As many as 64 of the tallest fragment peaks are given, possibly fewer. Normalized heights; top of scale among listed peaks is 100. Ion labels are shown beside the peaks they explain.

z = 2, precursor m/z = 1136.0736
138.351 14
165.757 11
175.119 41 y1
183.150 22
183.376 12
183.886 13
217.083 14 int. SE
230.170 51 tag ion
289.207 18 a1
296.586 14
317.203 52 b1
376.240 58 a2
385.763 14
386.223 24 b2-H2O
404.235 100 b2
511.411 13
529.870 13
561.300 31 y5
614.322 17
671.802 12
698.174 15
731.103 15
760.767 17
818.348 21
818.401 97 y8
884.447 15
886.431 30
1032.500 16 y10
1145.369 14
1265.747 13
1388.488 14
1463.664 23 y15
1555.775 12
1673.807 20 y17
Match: (tmt)-SSPPPLSGASEVDAGELGSER, 90%
Elemental formula: C92[13C]4H156N25[15N]O37 | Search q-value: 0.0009 | Measured neutral mass: 2270.133 Da

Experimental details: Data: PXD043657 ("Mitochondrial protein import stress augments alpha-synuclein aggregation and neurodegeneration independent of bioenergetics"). Sampled organism(s): Mus musculus. Digestion was done with trypsin. Acquisition was done on Orbitrap Fusion Lumos.